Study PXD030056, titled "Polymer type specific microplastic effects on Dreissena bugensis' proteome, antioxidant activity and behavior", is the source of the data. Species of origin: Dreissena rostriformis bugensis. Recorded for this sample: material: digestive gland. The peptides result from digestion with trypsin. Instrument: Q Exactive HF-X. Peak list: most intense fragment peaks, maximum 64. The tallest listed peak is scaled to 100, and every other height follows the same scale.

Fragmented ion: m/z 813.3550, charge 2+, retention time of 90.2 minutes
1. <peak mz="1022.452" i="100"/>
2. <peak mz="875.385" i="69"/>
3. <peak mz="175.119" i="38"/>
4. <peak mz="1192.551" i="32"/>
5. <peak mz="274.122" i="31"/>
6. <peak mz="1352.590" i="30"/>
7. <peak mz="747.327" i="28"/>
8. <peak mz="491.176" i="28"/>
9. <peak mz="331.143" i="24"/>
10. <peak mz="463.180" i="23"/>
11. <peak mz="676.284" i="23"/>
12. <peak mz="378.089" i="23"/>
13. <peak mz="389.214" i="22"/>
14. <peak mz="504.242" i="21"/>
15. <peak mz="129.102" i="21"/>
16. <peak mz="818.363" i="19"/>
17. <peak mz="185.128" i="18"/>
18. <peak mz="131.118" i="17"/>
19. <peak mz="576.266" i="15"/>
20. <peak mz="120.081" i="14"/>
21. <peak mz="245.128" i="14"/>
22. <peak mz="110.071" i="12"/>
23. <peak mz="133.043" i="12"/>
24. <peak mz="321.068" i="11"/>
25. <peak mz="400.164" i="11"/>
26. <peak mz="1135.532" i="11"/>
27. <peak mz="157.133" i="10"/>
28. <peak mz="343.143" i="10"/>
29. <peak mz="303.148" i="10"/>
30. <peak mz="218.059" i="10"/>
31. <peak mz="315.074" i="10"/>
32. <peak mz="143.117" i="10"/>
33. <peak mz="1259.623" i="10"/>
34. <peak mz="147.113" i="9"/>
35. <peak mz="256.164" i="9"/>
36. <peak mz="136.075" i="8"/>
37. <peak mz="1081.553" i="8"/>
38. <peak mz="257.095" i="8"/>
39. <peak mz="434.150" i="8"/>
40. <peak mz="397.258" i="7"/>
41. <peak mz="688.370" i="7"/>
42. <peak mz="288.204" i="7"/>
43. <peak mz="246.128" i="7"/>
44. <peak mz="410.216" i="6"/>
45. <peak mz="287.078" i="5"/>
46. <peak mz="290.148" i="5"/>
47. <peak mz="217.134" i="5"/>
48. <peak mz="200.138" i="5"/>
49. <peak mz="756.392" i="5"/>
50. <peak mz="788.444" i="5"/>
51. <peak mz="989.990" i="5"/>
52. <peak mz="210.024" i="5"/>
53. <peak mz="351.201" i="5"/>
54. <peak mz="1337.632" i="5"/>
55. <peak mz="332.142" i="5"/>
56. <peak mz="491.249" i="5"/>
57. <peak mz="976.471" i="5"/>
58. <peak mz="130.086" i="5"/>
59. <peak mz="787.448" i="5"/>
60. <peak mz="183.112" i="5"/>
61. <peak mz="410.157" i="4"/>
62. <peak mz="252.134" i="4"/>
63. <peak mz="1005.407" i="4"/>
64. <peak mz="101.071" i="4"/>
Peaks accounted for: 175.12 is y1 +R, 290.15 is y2 +D, 389.21 is y3 +V, 504.24 is y4 +D, 676.28 is y6 +GD, 747.33 is y7 +A, 818.36 is y8 +A, 875.39 is y9 +G, 1022.45 is y10 +F, 1135.53 is y11 +I, 1192.55 is y12 +G, 1352.59 is y13 +C[Carbamidomethyl], 274.12 is b2 +IC[Carbamidomethyl], 434.15 is b3 +C[Carbamidomethyl], 491.18 is b4 +G, 246.13 is a2, 463.18 is a4, 218.06 is int. C[Carbamidomethyl]G, 321.07 is int. C[Carbamidomethyl]C[Carbamidomethyl], 331.14 is int. C[Carbamidomethyl]GI, 378.09 is int. C[Carbamidomethyl]C[Carbamidomethyl]G, 120.08 is imm. F, 133.04 is imm. C(cam)
Matches:
  IC[Carbamidomethyl]C[Carbamidomethyl]GIFGAAGDDVDR (near certain)
PTMs: carbamidomethylation on C2 and carbamidomethylation on C3; Intensity explained: 64%; Bond coverage: 12 of 14; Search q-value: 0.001; Precursor neutral mass: 1624.695 Da; Cleavage: one end was not made by the enzyme; Order not fixed by the main ion series: I1-C2, G10-D11